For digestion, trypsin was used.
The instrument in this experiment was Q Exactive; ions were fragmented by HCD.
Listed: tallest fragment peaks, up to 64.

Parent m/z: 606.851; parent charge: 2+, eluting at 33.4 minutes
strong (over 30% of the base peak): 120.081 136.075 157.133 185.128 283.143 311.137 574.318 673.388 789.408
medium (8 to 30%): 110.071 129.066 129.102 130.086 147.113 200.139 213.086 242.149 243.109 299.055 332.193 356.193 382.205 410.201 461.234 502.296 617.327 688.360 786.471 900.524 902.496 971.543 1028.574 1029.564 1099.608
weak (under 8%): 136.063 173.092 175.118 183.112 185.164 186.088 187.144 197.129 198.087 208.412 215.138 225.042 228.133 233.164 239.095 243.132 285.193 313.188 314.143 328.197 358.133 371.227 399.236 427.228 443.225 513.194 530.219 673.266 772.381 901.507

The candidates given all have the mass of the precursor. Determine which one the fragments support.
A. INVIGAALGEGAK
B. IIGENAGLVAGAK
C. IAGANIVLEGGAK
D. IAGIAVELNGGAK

C

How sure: firm
Matched peaks: 147.113: y1, 332.193: y4, 461.234: y5, 574.318: y6, 673.388: y7, 786.471: y8, 971.543: y10, 1028.574: y11, 1099.608: y12, 185.128: b2, 242.149: b3, 313.188: b4, 427.228: b5, 129.102: y1-H2O, 130.086: y1-NH3, 200.139: y2-H2O, 443.225: y5-H2O, 410.201: b5-NH3, 157.133: a2, 285.193: a4, 399.236: a5, 186.088: internal-GGA, 243.109: internal-GAN, 314.143: internal-AGAN, 356.193: internal-GANI